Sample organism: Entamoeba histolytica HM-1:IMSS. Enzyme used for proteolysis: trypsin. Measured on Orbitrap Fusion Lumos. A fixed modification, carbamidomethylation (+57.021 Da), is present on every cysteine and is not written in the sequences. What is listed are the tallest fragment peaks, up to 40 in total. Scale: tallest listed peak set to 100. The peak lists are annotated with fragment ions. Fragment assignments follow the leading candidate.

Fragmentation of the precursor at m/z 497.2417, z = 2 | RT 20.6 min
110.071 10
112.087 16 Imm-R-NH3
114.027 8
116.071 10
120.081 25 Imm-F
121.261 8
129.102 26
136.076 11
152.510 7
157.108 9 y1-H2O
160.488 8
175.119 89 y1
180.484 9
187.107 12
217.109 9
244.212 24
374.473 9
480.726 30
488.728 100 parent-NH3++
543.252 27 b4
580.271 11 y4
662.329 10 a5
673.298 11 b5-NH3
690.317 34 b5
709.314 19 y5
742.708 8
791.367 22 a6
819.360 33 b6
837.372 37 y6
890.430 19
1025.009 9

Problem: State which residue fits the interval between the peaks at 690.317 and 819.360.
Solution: The separation is 129.043, consistent with glutamate (E) at residue mass 129.043.

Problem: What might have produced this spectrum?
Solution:
  RQEEFER	0.99

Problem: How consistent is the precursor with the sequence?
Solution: Theory gives m/z 497.2411; the error is then +1.3 ppm.

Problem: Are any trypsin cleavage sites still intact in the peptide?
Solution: Yes; the enzyme missed 1, after R1.

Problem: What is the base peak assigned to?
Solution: The peak at m/z 488.728 is parent-NH3++: the whole peptide after loss of ammonia.

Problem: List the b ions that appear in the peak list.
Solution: b4, b5 and b6.